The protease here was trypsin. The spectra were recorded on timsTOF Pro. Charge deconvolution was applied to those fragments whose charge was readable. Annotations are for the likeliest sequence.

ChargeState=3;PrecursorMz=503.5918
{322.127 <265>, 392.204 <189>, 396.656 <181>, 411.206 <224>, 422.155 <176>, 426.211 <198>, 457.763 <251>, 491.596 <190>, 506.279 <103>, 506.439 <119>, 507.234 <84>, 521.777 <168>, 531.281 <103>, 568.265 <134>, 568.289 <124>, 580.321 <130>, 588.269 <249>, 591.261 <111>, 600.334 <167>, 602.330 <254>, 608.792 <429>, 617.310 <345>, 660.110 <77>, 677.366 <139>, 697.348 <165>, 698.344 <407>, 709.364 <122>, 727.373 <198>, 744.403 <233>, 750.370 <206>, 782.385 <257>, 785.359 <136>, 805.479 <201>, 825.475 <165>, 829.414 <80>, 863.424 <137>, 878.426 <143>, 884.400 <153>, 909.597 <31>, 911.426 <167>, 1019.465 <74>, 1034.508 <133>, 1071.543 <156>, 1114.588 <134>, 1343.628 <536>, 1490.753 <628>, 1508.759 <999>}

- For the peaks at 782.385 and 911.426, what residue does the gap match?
  Delta = 129.041; match: glutamate (E) (residue mass 129.043).

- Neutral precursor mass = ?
  Multiplying (m/z − 1.00728) by 3 gives a neutral mass of 1507.754 Da.

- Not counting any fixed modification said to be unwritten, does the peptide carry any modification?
  Yes, namely hydroxyisobutyrylation on K7.

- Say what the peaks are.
  internal EYE = 422.155, y4 = 568.265, b5-H2O = 580.321, b9-NH3^2 = 608.792, b9^2 = 617.310, y10^2 = 698.344, b6-H2O = 709.364, b6 = 727.373, y5 = 782.385, y6 = 911.426, precursor = 1508.759

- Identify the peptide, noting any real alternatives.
  LFHSLEK(+86.04)EYEK (85%)

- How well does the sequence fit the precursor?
  Error in ppm: -1.5 (calculated m/z 503.5926).